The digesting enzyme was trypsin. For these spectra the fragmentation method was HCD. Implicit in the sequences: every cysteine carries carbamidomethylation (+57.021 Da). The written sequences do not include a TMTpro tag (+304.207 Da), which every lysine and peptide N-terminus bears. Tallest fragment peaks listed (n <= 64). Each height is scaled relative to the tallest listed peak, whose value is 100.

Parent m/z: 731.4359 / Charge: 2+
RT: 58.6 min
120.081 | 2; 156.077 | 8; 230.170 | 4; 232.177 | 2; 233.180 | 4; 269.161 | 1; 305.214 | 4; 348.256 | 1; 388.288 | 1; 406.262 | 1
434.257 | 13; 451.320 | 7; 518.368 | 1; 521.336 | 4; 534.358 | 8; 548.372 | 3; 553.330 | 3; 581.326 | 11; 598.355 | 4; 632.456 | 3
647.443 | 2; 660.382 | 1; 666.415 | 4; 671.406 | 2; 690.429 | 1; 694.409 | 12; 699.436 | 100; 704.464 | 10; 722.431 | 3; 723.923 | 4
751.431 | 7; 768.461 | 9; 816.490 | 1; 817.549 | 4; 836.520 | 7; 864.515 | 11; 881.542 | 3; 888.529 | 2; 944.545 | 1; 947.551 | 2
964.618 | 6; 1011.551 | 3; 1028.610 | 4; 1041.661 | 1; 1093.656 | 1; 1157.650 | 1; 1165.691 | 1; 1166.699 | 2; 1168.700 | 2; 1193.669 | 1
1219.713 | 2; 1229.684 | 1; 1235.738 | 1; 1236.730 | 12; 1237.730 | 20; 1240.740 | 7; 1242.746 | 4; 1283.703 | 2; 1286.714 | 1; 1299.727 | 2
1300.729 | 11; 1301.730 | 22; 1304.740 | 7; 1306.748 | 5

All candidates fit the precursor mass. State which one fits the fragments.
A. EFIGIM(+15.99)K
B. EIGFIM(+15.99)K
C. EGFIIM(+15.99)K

EFIGIM(+15.99)K, labeled A.

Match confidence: 0.99
Fragment assignments:
- 451.320: y1
- 598.355: y2
- 768.461: y4
- 881.542: y5
- 1028.610: y6
- 434.257: b1
- 581.326: b2
- 694.409: b3
- 751.431: b4
- 864.515: b5
- 1011.551: b6
- 534.358: y2-CH4SO
- 647.443: y3-CH4SO
- 704.464: y4-CH4SO
- 817.549: y5-CH4SO
- 964.618: y6-CH4SO
- 947.551: b6-CH4SO
- 406.262: a1
- 553.330: a2
- 666.415: a3
- 836.520: a5
- 699.436: precursor-CH4SO++
- 722.431: precursor-H2O++
- 120.081: imm(F)
- 305.214: whole tag